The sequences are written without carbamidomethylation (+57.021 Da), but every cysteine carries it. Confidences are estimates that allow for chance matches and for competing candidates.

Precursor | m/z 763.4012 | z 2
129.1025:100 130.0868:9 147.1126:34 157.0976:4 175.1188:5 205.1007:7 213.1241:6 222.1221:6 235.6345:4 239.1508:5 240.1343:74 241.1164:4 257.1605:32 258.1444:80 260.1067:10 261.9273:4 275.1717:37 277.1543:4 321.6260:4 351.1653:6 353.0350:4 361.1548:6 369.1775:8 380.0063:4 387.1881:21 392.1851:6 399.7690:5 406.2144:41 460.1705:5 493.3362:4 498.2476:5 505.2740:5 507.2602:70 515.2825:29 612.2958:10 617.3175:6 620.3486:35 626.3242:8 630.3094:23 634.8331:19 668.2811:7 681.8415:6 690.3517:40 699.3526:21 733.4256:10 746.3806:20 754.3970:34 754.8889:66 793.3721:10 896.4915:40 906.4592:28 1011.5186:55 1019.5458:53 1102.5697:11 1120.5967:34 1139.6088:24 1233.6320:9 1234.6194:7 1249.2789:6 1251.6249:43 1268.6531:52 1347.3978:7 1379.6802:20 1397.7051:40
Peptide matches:
#1 KEQ(+0.98)KDYLLTMQK, near certain
Modified residues: deamidation on Q3
Formula: C67H112N16O22S
Mass error: +1.4 ppm
Share of listed intensity explained: 91%
Cleavages seen: 11 of 11
Source protein: Sialic acid-binding Ig-like lectin 12 (SIGLEC12, Q96PQ1)
Residues: 19-30
Protein's organism: Homo sapiens
Order not fixed by the main ion series: none
Labelled peaks: 129.1025 y1-H2O, 130.0868 y1-NH3, 147.1126 y1, 240.1343 b2-H2O, 241.1164 b2-NH3, 257.1605 y2-H2O, 258.1444 b2, 260.1067 int. MQ, 275.1717 y2, 277.1543 int. YL, 361.1548 int. TMQ, 369.1775 b3-H2O, 387.1881 b3, 392.1851 int. DYL, 406.2144 y3, 507.2602 y4, 515.2825 b4, 612.2958 b5-H2O, 617.3175 b10-H2O 2+, 620.3486 y5, 626.3242 b10 2+, 630.3094 b5, 634.8331 y10 2+, 681.8415 b11-NH3 2+, 690.3517 b11 2+, 699.3526 y11 2+, 733.4256 y6, 754.3970 precursor-H2O 2+, 754.8889 precursor-NH3 2+, 793.3721 b6, 896.4915 y7, 906.4592 b7, 1011.5186 y8, 1019.5458 b8, 1102.5697 b9-H2O, 1120.5967 b9, 1139.6088 y9, 1233.6320 b10-H2O, 1234.6194 b10-NH3, 1251.6249 b10, 1268.6531 y10, 1379.6802 b11, 1397.7051 y11

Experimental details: The sample is from Homo sapiens. Fragmentation type: HCD.